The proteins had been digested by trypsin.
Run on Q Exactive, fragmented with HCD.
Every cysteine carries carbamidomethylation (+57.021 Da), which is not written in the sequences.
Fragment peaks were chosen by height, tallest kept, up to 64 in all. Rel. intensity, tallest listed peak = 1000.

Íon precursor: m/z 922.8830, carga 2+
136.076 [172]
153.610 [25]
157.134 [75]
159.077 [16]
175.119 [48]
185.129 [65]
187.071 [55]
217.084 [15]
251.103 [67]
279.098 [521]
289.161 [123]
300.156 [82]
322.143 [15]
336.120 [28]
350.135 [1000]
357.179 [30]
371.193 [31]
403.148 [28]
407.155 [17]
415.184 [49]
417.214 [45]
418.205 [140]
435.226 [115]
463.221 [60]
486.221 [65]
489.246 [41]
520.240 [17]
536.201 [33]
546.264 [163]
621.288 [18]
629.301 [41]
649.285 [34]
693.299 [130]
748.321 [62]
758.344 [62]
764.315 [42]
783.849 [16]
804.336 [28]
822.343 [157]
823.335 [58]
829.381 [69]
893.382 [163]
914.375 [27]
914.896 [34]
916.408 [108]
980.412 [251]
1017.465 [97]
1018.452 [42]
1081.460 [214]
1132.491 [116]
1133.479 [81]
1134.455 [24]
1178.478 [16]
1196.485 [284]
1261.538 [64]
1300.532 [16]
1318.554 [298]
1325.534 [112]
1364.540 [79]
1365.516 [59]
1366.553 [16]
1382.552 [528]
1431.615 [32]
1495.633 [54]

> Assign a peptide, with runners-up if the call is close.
{"YDALGEDTSAEM(+15.99)GAENR": "high, 99%"}

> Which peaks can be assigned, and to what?
Imm-Y 136.076; int AL-CO 157.134; int SA 159.077; y1 175.119; int AL 185.129; int DA 187.071; int DT 217.084; a2 251.103; b2 279.098; y2 289.161; int DAL 300.156; a3 322.143; b3 350.135; int DALG 357.179; int ALGE 371.193; int GEDT 403.148; int LGED 415.184; y3 418.205; a4 435.226; b4 463.221; y4 489.246; b5 520.240; y5 546.264; a6 621.288; y6-CH4SO 629.301; b6 649.285; y6 693.299; y14++ 748.321; y7-CH4SO 758.344; b7 764.315; y7-H2O 804.336; y7 822.343; y8-CH4SO 829.381; y8 893.382; precursor-NH3++ 914.375; y9-CH4SO 916.408; y9 980.412; y10-CH4SO 1017.465; y10 1081.460; y11-CH4SO 1132.491; b11-H2O 1134.455; y11-H2O 1178.478; y11 1196.485; y12-CH4SO 1261.538; y13-CH4SO 1318.554; y12 1325.534; y13-H2O 1364.540; y13-NH3 1365.516; y13 1382.552; y14 1495.633

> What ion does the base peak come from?
Ion: b3. m/z: 350.135. Corresponds to the first 3 residues (YDA), charge 1+.

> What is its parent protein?
Nucleolar protein 58 (NOP58, A0A8V1A6A3, Gallus gallus), residues 378 to 394.